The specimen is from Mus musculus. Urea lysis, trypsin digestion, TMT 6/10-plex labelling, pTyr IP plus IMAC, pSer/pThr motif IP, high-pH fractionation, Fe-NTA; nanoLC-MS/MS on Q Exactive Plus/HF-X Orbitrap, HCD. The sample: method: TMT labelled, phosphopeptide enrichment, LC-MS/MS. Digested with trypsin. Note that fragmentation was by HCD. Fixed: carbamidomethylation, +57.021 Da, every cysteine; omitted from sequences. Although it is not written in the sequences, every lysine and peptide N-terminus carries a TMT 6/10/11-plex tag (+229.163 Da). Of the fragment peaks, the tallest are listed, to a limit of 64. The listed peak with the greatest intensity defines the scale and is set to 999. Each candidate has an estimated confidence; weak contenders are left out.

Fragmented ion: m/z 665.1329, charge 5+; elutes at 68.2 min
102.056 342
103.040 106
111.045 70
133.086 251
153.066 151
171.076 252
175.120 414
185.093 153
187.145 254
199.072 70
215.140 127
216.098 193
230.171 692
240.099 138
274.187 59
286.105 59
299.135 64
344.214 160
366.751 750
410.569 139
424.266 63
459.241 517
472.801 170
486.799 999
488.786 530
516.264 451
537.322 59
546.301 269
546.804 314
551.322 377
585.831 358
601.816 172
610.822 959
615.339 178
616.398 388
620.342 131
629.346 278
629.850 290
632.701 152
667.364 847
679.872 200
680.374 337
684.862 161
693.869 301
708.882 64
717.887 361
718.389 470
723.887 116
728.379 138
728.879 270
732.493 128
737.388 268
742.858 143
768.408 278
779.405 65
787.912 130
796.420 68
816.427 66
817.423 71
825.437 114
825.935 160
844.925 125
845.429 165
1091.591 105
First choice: NDGVKES[Phospho]SESTNTTIEDEDTKVR (very likely, 85%) / NDGVKESS[Phospho]ESTNTTIEDEDTKVR (long shot, 15%)
Too few site-determining ions to place the modification firmly.
Molecular formula: C125[13C]12H229N33[15N]3O56P; Monoisotopic mass: 3320.6229 Da; Error: +1.6 ppm; Intensity explained: 77%; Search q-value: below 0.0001; From protein: Calcium/calmodulin-dependent protein kinase type II subunit alpha (Camk2a, P11798); Species: Mus musculus
Peaks accounted for for the first candidate:
102.06,Imm-E
175.12,y1
187.15,TI-CO internal
215.14,TI internal
216.10,TN internal
230.17,intact tag
274.19,y2
344.21,b1
366.75,y4 2+
424.27,y5 2+
459.24,b2
486.80,b5 2+
488.79,y6 2+
516.26,b3
546.30,y7 2+
546.80,y7 2+ 13C
551.32,b6 2+
585.83,b7-H3PO4 2+
601.82,y8-H2O 2+
610.82,y8 2+
615.34,b4
629.35,b8-H3PO4 2+
629.85,b8-H3PO4 2+ 13C
667.36,y9 2+
693.87,b9-H3PO4 2+
708.88,y10-H2O 2+
717.89,y10 2+
718.39,y10 2+ 13C
732.49,y4
737.39,b10-H3PO4 2+
742.86,b9 2+
768.41,y11 2+
787.91,b11-H3PO4 2+
816.43,y12-H2O 2+
825.44,y12 2+
825.94,y12 2+ 13C
844.93,b12-H3PO4 2+
845.43,b12-H3PO4 2+ 13C
1091.59,y7